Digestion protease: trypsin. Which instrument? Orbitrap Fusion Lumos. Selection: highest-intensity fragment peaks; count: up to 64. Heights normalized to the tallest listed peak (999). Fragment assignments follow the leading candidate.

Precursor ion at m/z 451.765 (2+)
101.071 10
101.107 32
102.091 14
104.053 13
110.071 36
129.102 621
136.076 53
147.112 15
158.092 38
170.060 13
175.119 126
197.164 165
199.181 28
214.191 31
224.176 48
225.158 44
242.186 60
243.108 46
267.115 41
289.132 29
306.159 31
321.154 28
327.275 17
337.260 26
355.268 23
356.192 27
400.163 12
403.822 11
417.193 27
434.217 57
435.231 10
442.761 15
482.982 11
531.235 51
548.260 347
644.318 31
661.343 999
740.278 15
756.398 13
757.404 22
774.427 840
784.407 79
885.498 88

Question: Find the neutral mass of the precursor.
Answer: (m/z − 1.00728) × 2 = 901.515 Da.

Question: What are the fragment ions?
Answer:
101.071: imm. Q
101.107: a1
104.053: imm. M
158.092: y1-NH3
175.119: y1
214.191: a2
224.176: b2-H2O
225.158: b2-NH3
242.186: b2
243.108: internal NQ
289.132: y2-NH3
306.159: y2
327.275: a3
337.260: b3-H2O
355.268: b3
356.192: b6-NH3 2+
417.193: y3-NH3
434.217: y3
442.761: precursor-H2O 2+
531.235: y4-NH3
548.260: y4
644.318: y5-NH3
661.343: y5
757.404: y6-NH3
774.427: y6

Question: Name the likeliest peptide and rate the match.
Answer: KLINQMR - 99%

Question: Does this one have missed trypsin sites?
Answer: 1, on the C-terminal side of K1.

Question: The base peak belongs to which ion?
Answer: That peak, m/z 661.343, is y5: the last 5 residues (INQMR), charge 1+.

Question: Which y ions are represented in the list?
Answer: y1, y2, y3, y4, y5 and y6.

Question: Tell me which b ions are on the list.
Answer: b2 and b3.